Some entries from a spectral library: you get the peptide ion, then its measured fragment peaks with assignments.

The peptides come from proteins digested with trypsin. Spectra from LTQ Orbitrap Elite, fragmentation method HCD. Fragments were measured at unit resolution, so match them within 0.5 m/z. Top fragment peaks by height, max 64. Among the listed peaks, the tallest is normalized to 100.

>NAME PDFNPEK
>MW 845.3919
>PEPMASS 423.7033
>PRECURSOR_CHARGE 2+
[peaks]
102.1|16,
120.1|9 [Imm-F],
126.1|7,
129.1|54 [y1-H2O],
130.1|34,
136.1|10,
147.1|45 [y1],
167.0|9,
173.1|9,
175.1|18,
185.1|32 [a2],
187.2|13,
199.2|11,
201.1|8,
212.1|14,
213.1|46 [b2],
227.1|22,
235.2|8,
240.1|17,
245.2|8,
258.2|9 [y2-H2O],
262.1|12,
263.1|8,
267.2|7,
276.2|13 [y2],
304.1|15,
310.1|9,
327.1|10,
328.2|8,
337.2|7,
341.2|7,
355.2|11 [y3-H2O],
360.2|13 [b3],
373.2|90 [y3],
374.2|18 [y3 M+1],
375.1|7,
377.3|15,
378.3|7,
388.2|8,
391.7|6,
395.2|7,
405.3|45,
406.2|34,
407.3|10,
414.6|16 [parent-H2O 2+],
429.2|7,
446.2|7 [a4],
457.1|8 [b4-NH3],
470.3|8,
474.2|55 [b4],
475.2|15 [b4 M+1],
487.3|20 [y4],
488.3|9,
519.3|7,
554.3|9 [b5-NH3],
571.3|8 [b5],
605.4|8,
606.3|22,
617.3|7 [y5-NH3],
634.3|39 [y5],
635.4|13 [y5 M+1],
732.4|10 [y6-NH3],
749.4|100 [y6],
750.4|33 [y6 M+1]
END
Reliability: firm